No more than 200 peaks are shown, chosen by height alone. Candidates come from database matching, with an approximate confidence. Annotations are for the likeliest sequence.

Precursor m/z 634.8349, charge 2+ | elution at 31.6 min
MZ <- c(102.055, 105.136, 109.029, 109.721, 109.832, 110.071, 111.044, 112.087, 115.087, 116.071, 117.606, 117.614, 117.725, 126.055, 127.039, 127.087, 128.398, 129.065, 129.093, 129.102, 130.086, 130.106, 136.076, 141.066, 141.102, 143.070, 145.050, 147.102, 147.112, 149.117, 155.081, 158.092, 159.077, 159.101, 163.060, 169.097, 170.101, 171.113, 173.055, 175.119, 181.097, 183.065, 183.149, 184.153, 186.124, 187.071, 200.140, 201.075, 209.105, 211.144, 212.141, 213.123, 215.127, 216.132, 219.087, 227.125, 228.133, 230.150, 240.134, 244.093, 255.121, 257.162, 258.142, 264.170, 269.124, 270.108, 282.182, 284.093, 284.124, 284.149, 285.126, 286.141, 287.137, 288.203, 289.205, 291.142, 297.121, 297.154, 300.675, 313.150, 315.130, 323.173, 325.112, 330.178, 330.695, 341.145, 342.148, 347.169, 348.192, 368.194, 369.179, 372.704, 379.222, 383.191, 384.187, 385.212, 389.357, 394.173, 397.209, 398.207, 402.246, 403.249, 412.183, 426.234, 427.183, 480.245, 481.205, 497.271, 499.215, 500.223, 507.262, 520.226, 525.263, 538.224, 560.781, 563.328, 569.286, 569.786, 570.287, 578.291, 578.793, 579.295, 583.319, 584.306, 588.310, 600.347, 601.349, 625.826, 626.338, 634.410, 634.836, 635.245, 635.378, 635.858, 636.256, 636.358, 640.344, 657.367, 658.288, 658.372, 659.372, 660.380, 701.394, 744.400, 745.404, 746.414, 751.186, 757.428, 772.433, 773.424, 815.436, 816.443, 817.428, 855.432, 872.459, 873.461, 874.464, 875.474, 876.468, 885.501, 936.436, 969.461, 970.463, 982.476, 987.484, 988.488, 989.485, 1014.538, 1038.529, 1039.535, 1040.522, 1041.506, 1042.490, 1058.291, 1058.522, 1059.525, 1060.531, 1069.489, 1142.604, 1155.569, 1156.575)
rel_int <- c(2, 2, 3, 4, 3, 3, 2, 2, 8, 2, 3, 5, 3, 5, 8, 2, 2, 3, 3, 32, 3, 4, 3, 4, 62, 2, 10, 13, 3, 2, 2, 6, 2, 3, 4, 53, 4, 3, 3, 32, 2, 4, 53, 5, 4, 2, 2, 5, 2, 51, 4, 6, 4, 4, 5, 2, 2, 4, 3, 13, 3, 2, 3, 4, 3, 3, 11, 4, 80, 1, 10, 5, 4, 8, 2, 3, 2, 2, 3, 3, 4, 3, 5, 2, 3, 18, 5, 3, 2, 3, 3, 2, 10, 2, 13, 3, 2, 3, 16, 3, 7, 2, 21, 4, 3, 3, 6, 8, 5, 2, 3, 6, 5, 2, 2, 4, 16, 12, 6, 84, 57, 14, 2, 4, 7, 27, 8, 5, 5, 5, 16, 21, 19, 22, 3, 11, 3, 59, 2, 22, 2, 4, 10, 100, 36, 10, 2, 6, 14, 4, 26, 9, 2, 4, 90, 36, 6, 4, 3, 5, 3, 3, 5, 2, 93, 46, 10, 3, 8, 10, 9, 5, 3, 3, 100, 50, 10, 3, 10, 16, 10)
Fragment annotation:
- 175.119: y(1) +R
- 288.203: y(2) +L
- 402.246: y(3) +N
- 600.347: y(5) +PT
- 657.367: y(6) +G
- 744.400: y(7) +S
- 372.704: y(7) 2+
- 815.436: y(8) +A
- 872.459: y(9) +G
- 987.484: y(10) +D
- 1058.522: y(11) +A
- 1155.569: y(12) +P
- 578.291: y(12) 2+
- 211.144: b(2) +LP
- 282.182: b(3) +A
- 397.209: b(4) +D
- 525.263: b(6) +GA
- 158.092: y(1)-NH3
- 583.319: y(5)-NH3
- 640.344: y(6)-NH3
- 855.432: y(9)-NH3
- 970.463: y(10)-NH3
- 569.286: y(12)-H2O 2+
- 264.170: b(3)-H2O
- 507.262: b(6)-H2O
- 183.149: a(2)
- 497.271: a(6)
- 625.826: parent-H2O 2+
- 634.836: parent 2+
- 127.087: internal GP-CO
- 129.065: internal GA
- 141.066: internal AS-H2O
- 141.102: internal PA-CO
- 155.081: internal GP
- 159.077: internal AS
- 169.097: internal PA
- 173.055: internal DG
- 187.071: internal AD
- 200.140: internal NL-CO
- 228.133: internal NL
- 244.093: internal ADG
- 284.124: internal PAD
- 313.150: internal PTN
- 315.130: internal ADGA
- 341.145: internal PADG
- 412.183: internal PADGA
- 426.234: internal PTNL
- 499.215: internal PADGAS
- 112.087: immonium R-NH3
- 170.101: internal PA iso1
- 184.153: a(2) iso1
- 285.126: internal PAD iso1
- 289.205: y(2) iso1
- 342.148: internal PADG iso1
- 403.249: y(3) iso1
- 500.223: internal PADGAS iso1
- 569.786: y(12)-H2O 2+ iso1
- 570.287: y(12)-H2O 2+ iso2
- 578.793: y(12) 2+ iso1
- 579.295: y(12) 2+ iso2
- 601.349: y(5) iso1
- 658.372: y(6) iso1
- 659.372: y(6) iso2
- 745.404: y(7) iso1
- 746.414: y(7) iso2
- 816.443: y(8) iso1
- 873.461: y(9) iso1
- 874.464: y(9) iso2
- 875.474: y(9) iso3
- 988.488: y(10) iso1
- 989.485: y(10) iso2
- 1059.525: y(11) iso1
- 1060.531: y(11) iso2
- 1156.575: y(12) iso1
Putative peptide: LPADGASGPTNLR
Chance of being right: 99%
Formula: C53H89N17O19; Bonds covered: 11 of 12

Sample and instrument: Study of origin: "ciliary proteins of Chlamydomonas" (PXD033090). Source species: Chlamydomonas reinhardtii. Sample details: strain: 21gr (CC-1690, mt+); genotype: wild type; material: cilia. The digest was prepared with trypsin. Instrument and fragmentation method: Q Exactive HF, HCD.